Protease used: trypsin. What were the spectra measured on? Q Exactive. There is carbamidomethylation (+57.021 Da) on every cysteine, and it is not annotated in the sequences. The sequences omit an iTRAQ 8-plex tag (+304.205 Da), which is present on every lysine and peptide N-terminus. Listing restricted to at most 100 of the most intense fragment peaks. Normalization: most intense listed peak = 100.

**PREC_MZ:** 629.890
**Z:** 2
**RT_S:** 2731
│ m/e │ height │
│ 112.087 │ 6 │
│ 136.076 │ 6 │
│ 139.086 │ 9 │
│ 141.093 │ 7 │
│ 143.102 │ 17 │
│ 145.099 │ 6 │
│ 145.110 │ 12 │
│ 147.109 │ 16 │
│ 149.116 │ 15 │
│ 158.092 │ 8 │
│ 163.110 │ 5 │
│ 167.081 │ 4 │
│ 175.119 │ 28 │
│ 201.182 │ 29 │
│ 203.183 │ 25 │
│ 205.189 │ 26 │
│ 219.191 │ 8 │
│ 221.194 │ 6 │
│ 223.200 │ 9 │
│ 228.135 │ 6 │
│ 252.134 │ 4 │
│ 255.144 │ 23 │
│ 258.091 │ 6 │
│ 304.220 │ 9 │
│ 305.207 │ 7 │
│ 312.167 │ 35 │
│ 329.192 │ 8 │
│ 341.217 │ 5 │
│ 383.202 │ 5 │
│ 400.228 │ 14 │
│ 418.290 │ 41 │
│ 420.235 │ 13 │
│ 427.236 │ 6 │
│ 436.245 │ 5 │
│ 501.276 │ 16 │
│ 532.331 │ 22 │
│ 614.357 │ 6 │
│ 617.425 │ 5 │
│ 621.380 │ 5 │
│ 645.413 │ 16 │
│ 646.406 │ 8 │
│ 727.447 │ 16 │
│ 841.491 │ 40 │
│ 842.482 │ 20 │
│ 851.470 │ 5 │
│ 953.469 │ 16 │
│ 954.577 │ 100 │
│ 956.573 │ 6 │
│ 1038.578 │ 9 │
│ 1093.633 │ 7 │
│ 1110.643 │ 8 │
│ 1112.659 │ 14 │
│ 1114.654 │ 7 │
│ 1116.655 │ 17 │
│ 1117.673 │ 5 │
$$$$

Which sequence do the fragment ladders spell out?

The 2+ precursor ion, m/z 629.890, has neutral mass 1257.765 Da.

Series: y; read from: C-terminus; start: water plus a proton (19.018):
y1 175.119: +156.101 = R
y3 329.192: +154.073 = tentatively G + P, order unknown
y4 400.228: +71.036 = A
y5 501.276: +101.048 = T
y6 614.357: +113.081 = L/I
y7 727.447: +113.090 = L/I
y8 841.491: +114.044 = N
Whole peptide (MH+) minus the last y ion: 417.28 = L/I with the terminal +304.21

Series: b; read from: N-terminus; start: a proton (1.007):
b1 418.290: +417.283 = L/I with the terminal +304.21
b2 532.331: +114.041 = N
b3 645.413: +113.082 = L/I

Result: LNLLTA{154.073}R, incomplete where a mass is shown. I and L are not distinguished.

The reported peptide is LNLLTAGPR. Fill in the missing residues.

GP weighs 154.074, for the gap of 154.073.
The peptide's calculated mass is 1257.771 Da.

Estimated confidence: very high
Peak assignments:
175.12,y1
329.19,y3
400.23,y4
501.28,y5
614.36,y6
727.45,y7
841.49,y8
418.29,b1
532.33,b2
645.41,b3
158.09,y1-NH3
255.14,y2-NH3
312.17,y3-NH3
383.20,y4-NH3
617.43,a3
621.38,parent-NH3^2+
341.22,int(NLL)
112.09,imm R-NH3